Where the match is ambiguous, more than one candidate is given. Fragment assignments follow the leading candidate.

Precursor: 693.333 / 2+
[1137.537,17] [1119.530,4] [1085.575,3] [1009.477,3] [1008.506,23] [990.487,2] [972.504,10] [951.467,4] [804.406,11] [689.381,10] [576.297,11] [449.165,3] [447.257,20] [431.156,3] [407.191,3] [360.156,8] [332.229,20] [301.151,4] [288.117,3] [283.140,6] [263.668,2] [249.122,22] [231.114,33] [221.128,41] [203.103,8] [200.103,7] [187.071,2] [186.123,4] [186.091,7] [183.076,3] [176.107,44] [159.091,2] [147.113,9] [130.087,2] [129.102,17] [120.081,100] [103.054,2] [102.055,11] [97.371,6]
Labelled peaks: y1 +K = 147.113 | y3 +GK = 332.229 | y4 +N[Deamidated] = 447.257 | y5 +E = 576.297 | y6 +I = 689.381 | y7 +D = 804.406 | y8 +F = 951.467 | y9 +G = 1008.506 | y10 +E = 1137.537 | b2 +FT = 249.122 | y1-H2O = 129.102 | y1-NH3 = 130.087 | y9-H2O = 990.487 | y10-H2O = 1119.530 | b2-H2O = 231.114 | b3-H2O = 360.156 | a2 = 221.128 | internal-GK = 186.123 | internal-EG = 187.071 | internal-TEG = 288.117 | internal-N[Deamidated]GK = 301.151 | internal-EGFD = 449.165 | immonium E = 102.055 | immonium F = 120.081
Assignment: FTEGFDIEN[Deamidated]GKK (0.99)
PTMs: deamidation on N9
Molecular formula: C62H92N14O22
Monoisotopic mass: 1384.6511 Da
Bonds covered: 9 of 11
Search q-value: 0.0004
Protein's organism: Escherichia coli

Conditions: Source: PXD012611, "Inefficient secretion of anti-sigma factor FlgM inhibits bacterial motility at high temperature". Material from Escherichia coli was analysed. Sample conditions: run type: fraction series; material: cells; pool: peptides of all growth temperatures (37°C and 42°C); extract: high pH reversed-phase peptide fraction. Digest: trypsin. Analysis was carried out on Q Exactive.